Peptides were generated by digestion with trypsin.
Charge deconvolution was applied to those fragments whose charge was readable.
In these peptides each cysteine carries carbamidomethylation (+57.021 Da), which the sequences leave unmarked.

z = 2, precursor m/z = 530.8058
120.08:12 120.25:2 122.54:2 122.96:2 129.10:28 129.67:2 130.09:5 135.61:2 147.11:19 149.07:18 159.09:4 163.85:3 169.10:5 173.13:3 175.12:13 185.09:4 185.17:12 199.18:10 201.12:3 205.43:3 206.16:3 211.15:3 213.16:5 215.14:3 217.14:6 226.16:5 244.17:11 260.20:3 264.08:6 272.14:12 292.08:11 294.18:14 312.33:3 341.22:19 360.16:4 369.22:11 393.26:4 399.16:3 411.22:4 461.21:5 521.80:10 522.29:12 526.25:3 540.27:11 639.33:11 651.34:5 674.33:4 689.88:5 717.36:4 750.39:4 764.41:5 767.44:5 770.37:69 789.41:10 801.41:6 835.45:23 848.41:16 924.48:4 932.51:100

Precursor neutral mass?
It comes to 1059.597 Da, via (m/z − 1.00728) × 2.

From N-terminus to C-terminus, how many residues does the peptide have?
Residues: 9.

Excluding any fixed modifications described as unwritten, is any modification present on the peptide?
None.

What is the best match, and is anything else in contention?
KPAIEEVFK
Certainty: 0.99
Other candidates: none found

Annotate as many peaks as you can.
F immonium (120.08), y1-H2O (129.10), y1-NH3 (130.09), y1 (147.11), b2 (226.16), y2 (294.18), y3 (393.26), precursor-H2O^2 (521.80), y4 (522.29), internal-PAIEE (540.27), internal-PAIEEV (639.33), y5 (651.34), b7-NH3 (750.39), y6 (764.41), b7 (767.44), y7 (835.45), y8 (932.51)

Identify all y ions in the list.
y1, y2, y3, y4, y5, y6, y7 and y8.

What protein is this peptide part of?
WD repeat and FYVE domain-containing protein 3 isoform X1 (LOC118264938, A0A9R0EAD9, Spodoptera frugiperda), residues 2163 to 2171; the same sequence is also encoded elsewhere (other genes: 2).

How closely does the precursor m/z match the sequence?
We calculate m/z 530.8055, so the error is +0.6 ppm.

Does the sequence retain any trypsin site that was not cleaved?
Zero missed sites.